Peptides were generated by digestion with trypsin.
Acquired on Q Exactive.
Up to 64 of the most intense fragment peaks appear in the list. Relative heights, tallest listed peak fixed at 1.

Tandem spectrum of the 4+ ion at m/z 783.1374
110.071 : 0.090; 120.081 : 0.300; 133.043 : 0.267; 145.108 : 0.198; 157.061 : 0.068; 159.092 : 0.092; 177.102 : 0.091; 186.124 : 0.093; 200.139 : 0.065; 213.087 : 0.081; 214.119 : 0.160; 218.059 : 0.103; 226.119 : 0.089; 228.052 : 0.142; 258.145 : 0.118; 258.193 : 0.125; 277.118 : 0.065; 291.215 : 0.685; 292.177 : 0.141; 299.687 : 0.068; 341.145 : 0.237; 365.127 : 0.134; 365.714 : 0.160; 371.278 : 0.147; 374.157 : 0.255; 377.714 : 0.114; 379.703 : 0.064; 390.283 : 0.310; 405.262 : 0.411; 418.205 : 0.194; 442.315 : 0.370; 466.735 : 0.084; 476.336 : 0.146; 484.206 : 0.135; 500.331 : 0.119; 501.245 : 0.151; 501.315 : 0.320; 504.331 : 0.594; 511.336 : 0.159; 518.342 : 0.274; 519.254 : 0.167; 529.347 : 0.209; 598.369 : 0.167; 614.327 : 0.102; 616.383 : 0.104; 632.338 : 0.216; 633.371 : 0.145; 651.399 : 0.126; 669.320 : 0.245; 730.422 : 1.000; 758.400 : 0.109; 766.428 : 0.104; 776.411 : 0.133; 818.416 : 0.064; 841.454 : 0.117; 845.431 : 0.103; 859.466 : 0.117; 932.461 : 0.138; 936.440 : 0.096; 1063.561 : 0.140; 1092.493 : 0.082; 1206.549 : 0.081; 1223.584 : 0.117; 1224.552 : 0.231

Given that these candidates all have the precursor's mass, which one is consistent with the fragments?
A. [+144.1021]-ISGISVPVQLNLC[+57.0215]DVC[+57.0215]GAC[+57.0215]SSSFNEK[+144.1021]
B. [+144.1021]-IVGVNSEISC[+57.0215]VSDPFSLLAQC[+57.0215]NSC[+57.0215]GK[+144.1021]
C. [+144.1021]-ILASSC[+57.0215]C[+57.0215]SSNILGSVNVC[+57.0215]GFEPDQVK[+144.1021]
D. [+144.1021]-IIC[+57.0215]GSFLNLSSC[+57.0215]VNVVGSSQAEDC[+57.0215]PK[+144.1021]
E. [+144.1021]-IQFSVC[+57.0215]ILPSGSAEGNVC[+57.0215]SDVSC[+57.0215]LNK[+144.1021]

C, namely [+144.1021]-ILASSC[+57.0215]C[+57.0215]SSNILGSVNVC[+57.0215]GFEPDQVK[+144.1021].

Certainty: 0.99
Interpreted peaks:
F immonium	120.081
C(cam) immonium	133.043
intact tag	145.108
VN-CO internal	186.124
PD internal	213.087
VN internal	214.119
C[+57.0215]G internal	218.059
LGS internal	258.145
b1	258.193
FE internal	277.118
y1	291.215
PDQ internal	341.145
C[+57.0215]GF internal	365.127
y5^2	365.714
b2	371.278
y2	390.283
b3	442.315
y3-H2O	500.331
y3-NH3	501.315
b4-H2O	511.336
y3	518.342
b4	529.347
b5-H2O	598.369
b5	616.383
y4	633.371
y5	730.422
b6-H2O	758.400
b6	776.411
y6-H2O	841.454
y6	859.466
b7	936.440
y8	1063.561
b9-H2O	1092.493
b10-H2O	1206.549
y9	1223.584
b10	1224.552